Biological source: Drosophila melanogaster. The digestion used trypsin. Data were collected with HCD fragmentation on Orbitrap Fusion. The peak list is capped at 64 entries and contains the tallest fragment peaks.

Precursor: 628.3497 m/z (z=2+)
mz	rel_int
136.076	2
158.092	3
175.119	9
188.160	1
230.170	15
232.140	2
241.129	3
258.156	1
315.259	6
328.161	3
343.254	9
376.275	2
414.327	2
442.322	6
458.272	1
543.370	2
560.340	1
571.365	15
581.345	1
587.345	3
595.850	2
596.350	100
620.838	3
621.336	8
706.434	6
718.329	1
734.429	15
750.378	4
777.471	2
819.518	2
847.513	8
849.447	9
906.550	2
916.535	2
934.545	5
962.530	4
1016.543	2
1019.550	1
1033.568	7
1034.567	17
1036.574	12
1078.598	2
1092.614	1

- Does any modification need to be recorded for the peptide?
  Yes, the peptide has a TMT 6/10/11-plex tag on the N-terminus and oxidation on M7.

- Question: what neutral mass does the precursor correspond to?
  Result 1254.685 Da; calc: (m/z − 1.00728) × 2.

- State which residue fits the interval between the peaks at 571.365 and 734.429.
  Here the gap is 163.064, a match for tyrosine (Y) with its residue mass of 163.063.

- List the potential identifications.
  [TMT6plex]-LVEYLSM[Oxidation]R 99%

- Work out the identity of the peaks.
  175.119 y1; 343.254 b1; 442.322 b2; 571.365 b3; 734.429 b4; 847.513 b5; 934.545 b6; 158.092 y1-NH3; 258.156 y2-CH4SO; 458.272 y4-CH4SO; 621.336 y5-CH4SO; 750.378 y6-CH4SO; 849.447 y7-CH4SO; 916.535 b6-H2O; 315.259 a1; 414.327 a2; 543.370 a3; 706.434 a4; 819.518 a5; 906.550 a6; 596.350 precursor-CH4SO++; 136.076 immonium Y; 230.170 tag ion

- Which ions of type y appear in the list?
  y1.

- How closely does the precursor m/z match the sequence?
  The theoretical m/z is 628.3495, which gives an error of +0.3 ppm.

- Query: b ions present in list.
  b1, b2, b3, b4, b5 and b6.